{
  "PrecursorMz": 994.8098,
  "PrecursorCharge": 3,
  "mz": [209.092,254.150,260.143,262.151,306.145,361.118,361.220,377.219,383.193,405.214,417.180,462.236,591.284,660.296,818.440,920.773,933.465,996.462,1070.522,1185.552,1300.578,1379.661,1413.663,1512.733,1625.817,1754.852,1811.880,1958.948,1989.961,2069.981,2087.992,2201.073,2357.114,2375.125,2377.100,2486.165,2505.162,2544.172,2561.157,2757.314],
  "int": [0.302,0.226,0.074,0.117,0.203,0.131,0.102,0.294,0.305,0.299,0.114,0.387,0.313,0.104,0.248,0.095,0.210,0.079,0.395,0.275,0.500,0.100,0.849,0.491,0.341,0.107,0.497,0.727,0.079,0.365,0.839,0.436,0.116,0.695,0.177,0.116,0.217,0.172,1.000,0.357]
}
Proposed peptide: QPPVGEC(pam)IEFGELVLDDHDNLTEVSR
Reliability: medium, 75%
Measured neutral mass: 2981.408 Da
Ion assignments:
b2-NH3: 209.092
int(PVG): 254.150
y2: 262.151
b3-NH3: 306.145
int(GEC(pam)): 361.118
y3: 361.220
int(PVGE): 383.193
b4-NH3: 405.214
int(EC(pam)I): 417.180
b5-NH3: 462.236
b6-NH3: 591.284
y7: 818.440
y8: 933.465
y9: 1070.522
y10: 1185.552
y11: 1300.578
y12: 1413.663
y13: 1512.733
y14: 1625.817
y15: 1754.852
y16: 1811.880
y17: 1958.948
y18-H2O: 2069.981
y18: 2087.992
y19: 2201.073
y20-H2O: 2357.114
y20: 2375.125
y21-H2O: 2486.165
y22-NH3: 2544.172
y24: 2757.314

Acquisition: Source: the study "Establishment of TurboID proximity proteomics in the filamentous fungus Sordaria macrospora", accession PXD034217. Source organism: Sordaria macrospora. Sample conditions: material: mycelium; medium: Sordaria Westergaard's medium with 50 nM biotin and 40 mg/L arginine; time: 4 days growth; treatment: biotin boost 10 µM, 30 min; extract: biotin affinity purification (Strep-Tactin). Proteolysis was carried out with trypsin. Measured on Q Exactive HF. Where isotope peaks gave a fragment's charge, it was converted to its singly charged m/z.